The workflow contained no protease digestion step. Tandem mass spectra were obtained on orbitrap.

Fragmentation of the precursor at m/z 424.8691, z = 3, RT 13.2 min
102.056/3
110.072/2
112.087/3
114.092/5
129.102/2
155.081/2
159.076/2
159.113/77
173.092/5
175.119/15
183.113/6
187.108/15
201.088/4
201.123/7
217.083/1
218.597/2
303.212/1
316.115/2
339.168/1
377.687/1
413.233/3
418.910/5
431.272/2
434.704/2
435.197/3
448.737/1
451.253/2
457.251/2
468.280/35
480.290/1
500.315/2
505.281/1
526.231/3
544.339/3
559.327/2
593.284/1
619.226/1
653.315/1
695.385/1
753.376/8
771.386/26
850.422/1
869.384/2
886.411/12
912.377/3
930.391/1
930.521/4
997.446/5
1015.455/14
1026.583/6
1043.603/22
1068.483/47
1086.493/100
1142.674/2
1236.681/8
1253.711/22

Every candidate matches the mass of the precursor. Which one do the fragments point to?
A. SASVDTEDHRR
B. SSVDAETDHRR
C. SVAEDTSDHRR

Answer: C (SVAEDTSDHRR). The b and y ion matches total 4 for A, 3 for B and 8 for C.

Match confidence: high, 99%
Peak annotations:
y(1) 175.119
y(3) 468.280
y(6) 771.386
y(7) 886.411
y(8) 1015.455
y(9) 1086.493
y(10)^2 593.284
b(2) 187.108
y(3)-NH3 451.253
y(5)-NH3 653.315
y(6)-H2O 753.376
y(6)-NH3^2 377.687
y(7)-NH3 869.384
y(7)-H2O^2 434.704
y(7)-NH3^2 435.197
y(8)-H2O 997.446
y(9)-H2O 1068.483
a(2) 159.113
int(AE-CO) 173.092
int(AE) 201.088
int(DT) 217.083
int(AED) 316.115
imm E 102.056
imm H 110.072
imm R-NH3 112.087
Further peaks fit a co-eluting peptide: EVIRSQQQKR, 3+, precursor 424.58. Ions: y(2) 303.212, y(3) 431.272, y(4) 559.327, y(7) 930.521, y(8) 1043.603, y(9) 1142.674